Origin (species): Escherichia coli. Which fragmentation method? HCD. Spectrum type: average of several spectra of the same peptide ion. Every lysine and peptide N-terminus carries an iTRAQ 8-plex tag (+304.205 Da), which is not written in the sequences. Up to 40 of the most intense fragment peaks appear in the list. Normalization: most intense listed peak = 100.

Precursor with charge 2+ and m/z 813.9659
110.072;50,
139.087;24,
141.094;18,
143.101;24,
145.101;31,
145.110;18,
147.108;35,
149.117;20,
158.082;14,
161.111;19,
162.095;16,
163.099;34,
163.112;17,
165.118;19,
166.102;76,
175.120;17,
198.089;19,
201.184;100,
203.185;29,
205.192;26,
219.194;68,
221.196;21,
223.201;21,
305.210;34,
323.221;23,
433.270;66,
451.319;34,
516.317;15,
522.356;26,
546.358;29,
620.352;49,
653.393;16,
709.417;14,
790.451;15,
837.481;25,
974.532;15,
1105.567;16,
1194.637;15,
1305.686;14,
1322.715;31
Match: QLYQHMAK (confidence 0.99)
Modifications: only the fixed ones | Formula: C59[13C]14H119N19[15N]2O18S | Theoretical neutral mass: 1625.9173 Da | Intensity explained: 31%
Peaks accounted for:
110.07 → immonium H
305.21 → cleaved tag
433.27 → b1
451.32 → y1
522.36 → y2
546.36 → b2
653.39 → y3
709.42 → b3
790.45 → y4
837.48 → b4
974.53 → b5
1105.57 → b6
1194.64 → y7